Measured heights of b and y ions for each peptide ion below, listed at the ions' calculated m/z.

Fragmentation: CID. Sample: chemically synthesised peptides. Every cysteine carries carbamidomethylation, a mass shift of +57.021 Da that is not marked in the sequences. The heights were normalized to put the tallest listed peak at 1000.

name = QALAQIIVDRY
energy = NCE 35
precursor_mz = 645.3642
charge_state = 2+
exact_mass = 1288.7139
Mass	abundance	annotation
182.081	26	y1
200.103	53	b2
313.187	158	b3
338.182	171	y2
384.224	79	b4
453.209	395	y3
453.756	105	y7^2+
489.274	105	y8^2+
512.283	118	b5
545.816	684	y9^2+
552.278	790	y4
554.827	1000	b10^2+
581.335	224	y10^2+
625.367	197	b6
665.362	803	y5
738.451	184	b7
778.446	540	y6
837.519	132	b8
906.504	355	y7
952.546	53	b9
977.541	290	y8
1090.625	211	y9
1108.647	79	b10

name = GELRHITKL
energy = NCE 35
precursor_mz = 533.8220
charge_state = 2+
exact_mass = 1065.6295
Mass	abundance	annotation
187.071	10	b2
260.197	130	y2
353.703	20	b6^2+
361.245	120	y3
384.248	30	y6^2+
404.227	100	b7^2+
440.790	510	y7^2+
456.257	90	b4
468.275	1000	b8^2+
474.329	40	y4
593.315	80	b5
611.388	40	y5
706.399	340	b6
767.489	20	y6
807.447	290	b7
880.573	20	y7

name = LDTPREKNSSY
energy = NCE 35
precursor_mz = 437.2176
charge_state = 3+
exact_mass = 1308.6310
Mass	abundance	annotation
182.081	70	y1
229.118	190	b2
330.166	20	b3
427.219	10	b4
442.217	20	y7^2+
490.743	190	y8^2+
541.267	1000	y9^2+
564.786	60	b10^2+
598.781	770	y10^2+

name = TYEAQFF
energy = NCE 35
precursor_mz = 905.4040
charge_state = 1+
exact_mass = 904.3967
Mass	abundance	annotation
265.118	30	b2
313.155	30	y2
394.161	90	b3
441.213	70	y3
465.198	110	b4
512.250	60	y4
593.257	310	b5
641.293	70	y5
740.325	1000	b6

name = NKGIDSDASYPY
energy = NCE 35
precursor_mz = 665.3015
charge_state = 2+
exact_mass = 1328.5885
Mass	abundance	annotation
279.134	570	y2
413.251	80	b4
442.197	80	y3
526.238	10	b10^2+
528.278	40	b5
529.229	20	y4
574.765	220	b11^2+
600.266	20	y5
615.310	20	b6
730.337	30	b7
801.374	50	b8
802.325	30	y7
888.406	100	b9
917.352	50	y8
1051.469	1000	b10
1087.458	20	y10

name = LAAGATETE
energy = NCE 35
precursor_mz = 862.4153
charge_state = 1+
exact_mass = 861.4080
Mass	abundance	annotation
249.108	23	y2
313.187	47	b4
378.151	12	y3
384.224	93	b5
479.198	128	y4
485.272	128	b6
550.235	93	y5
607.257	221	y6
614.314	500	b7
678.294	709	y7
715.362	1000	b8
749.331	81	y8

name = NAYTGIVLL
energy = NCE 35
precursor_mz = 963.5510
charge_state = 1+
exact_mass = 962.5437
Mass	abundance	annotation
349.151	20	b3
450.198	20	b4
507.220	30	b5
514.360	20	y5
615.408	130	y6
620.304	400	b6
719.372	880	b7
778.471	90	y7
832.456	1000	b8

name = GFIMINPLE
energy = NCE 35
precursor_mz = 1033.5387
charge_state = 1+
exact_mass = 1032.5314
Mass	abundance	annotation
318.181	140	b3
358.197	400	y3
449.222	240	b4
472.240	1000	y4
562.306	530	b5
585.324	180	y5
676.349	990	b6
716.365	230	y6
773.401	260	b7
829.449	240	y7
886.486	840	b8

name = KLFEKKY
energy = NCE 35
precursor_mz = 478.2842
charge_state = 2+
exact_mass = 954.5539
Mass	abundance	annotation
182.081	90	y1
242.186	70	b2
310.176	190	y2
357.695	20	y5^2+
387.747	1000	b6^2+
389.255	70	b3
414.237	60	y6^2+
438.271	210	y3
518.297	140	b4
567.314	60	y4
646.392	420	b5
714.382	450	y5
774.487	140	b6
827.466	400	y6